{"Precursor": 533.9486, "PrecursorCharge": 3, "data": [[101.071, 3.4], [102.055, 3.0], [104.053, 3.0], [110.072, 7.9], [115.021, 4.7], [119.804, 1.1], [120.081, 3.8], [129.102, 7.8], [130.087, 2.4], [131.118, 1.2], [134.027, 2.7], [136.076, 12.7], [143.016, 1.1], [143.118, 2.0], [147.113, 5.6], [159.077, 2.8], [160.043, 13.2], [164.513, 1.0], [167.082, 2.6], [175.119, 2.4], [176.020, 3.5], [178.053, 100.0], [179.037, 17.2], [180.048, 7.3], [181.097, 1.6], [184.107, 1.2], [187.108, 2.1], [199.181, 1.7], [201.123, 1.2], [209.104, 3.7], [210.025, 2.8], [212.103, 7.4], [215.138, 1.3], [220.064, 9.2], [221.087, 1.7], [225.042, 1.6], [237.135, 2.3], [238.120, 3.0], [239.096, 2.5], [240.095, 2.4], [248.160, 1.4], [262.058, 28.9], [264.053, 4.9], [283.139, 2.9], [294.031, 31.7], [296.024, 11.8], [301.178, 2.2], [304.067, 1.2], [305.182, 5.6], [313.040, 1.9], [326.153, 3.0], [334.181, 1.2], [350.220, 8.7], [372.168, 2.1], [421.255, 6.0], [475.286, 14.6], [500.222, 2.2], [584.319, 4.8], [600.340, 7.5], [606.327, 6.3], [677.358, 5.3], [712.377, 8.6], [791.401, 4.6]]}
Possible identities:
1. LVHAYQPNAMGLGTK, very strong, 99%
Mods: none; Elemental formula: C71H114N20O20S; Monoisotopic mass: 1598.8239 Da; Precursor error: +0.0 ppm; Share of listed intensity explained: 28%; Bonds covered: 11 of 14
Marked peaks:
imm. Q	101.071
imm. M	104.053
imm. H	110.072
y1-H2O	129.102
y1-NH3	130.087
imm. Y	136.076
y1	147.113
y4-NH3^2+	201.123
y2	248.160
internal PNA	283.139
y3	305.182
b3	350.220
internal HAY	372.168
b4	421.255
y5	475.286
internal HAYQ	500.222
b5	584.319
y6	606.327
y7	677.358
b6	712.377
y8	791.401

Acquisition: Enzymatic digestion was performed using trypsin. The instrument was Orbitrap Fusion. Fragments with a clear isotope pattern were recalculated as singly charged ions.